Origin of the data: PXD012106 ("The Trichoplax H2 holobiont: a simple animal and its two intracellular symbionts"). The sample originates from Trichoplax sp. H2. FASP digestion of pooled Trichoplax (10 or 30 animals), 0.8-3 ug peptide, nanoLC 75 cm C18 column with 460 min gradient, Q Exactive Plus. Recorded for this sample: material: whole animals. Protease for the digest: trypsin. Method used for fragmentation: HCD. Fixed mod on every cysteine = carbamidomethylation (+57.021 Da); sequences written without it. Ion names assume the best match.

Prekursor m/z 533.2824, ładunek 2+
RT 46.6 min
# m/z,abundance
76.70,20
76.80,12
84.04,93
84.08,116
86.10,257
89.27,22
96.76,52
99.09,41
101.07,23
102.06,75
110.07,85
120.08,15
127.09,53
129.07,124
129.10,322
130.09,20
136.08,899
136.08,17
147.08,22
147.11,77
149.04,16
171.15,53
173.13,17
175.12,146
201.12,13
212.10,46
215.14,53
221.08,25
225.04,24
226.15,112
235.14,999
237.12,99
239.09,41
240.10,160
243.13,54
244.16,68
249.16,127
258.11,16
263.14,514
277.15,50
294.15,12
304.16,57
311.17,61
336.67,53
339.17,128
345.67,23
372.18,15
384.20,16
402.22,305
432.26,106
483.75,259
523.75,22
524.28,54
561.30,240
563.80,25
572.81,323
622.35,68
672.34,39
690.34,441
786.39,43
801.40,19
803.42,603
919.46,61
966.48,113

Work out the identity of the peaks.
imm E-18 at 84.04 | imm K-17 at 84.08 | imm L/I at 86.10 | imm E at 102.06 | imm Y at 136.08 | y1 at 175.12 | internal-LE-28 at 215.14 | a2 at 235.14 | internal-LE at 243.13 | internal-YL-28 at 249.16 | b2 at 263.14 | internal-YL at 277.15 | y2 at 304.16 | y5-18^2 at 336.67 | y5^2 at 345.67 | internal-LEE at 372.18 | y6^2 at 402.22 | y3 at 432.26 | y7^2 at 483.75 | precursor-18^2 at 524.28 | y4 at 561.30 | y5-18 at 672.34 | y5 at 690.34 | y6-17 at 786.39 | y6 at 803.42 | y7 at 966.48

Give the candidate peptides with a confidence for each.
VYLEEKER
Probability: 99%